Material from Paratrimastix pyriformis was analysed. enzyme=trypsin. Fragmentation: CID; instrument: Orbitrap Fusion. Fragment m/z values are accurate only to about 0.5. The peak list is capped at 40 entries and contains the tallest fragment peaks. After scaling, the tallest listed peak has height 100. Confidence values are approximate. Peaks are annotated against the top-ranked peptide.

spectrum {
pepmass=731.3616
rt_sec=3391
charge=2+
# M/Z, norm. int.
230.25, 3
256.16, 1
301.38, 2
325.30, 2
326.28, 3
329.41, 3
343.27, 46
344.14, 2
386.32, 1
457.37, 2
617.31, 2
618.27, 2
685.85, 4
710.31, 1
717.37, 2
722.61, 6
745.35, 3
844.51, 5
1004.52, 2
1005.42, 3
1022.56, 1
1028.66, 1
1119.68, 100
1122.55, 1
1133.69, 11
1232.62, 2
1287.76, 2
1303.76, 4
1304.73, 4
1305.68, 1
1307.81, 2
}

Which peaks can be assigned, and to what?
343.27 y3 +PAR; 1005.42 y8; 1133.69 y10 +GA; 329.41 b1 +[TMT6plex]-V; 386.32 b2 +G; 457.37 b3 +A; 745.35 b5 +C[Carbamidomethyl]Q; 844.51 b6 +V; 1004.52 b7 +C[Carbamidomethyl]; 1119.68 b8 +D; 325.30 y3-H2O; 326.28 y3-NH3; 301.38 a1; 722.61 parent-H2O^2+

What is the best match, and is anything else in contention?
[TMT6plex]-VGAC[Carbamidomethyl]QVC[Carbamidomethyl]DPAR
Est. probability: 99%

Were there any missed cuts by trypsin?
No site was missed.

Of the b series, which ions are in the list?
b1, b2, b3, b5, b6, b7 and b8.

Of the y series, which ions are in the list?
y3, y8 and y10.

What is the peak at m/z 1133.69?
The ion at m/z 1133.69 is y10, corresponding to the last 10 residues (GACQVCDPAR), charge 1+.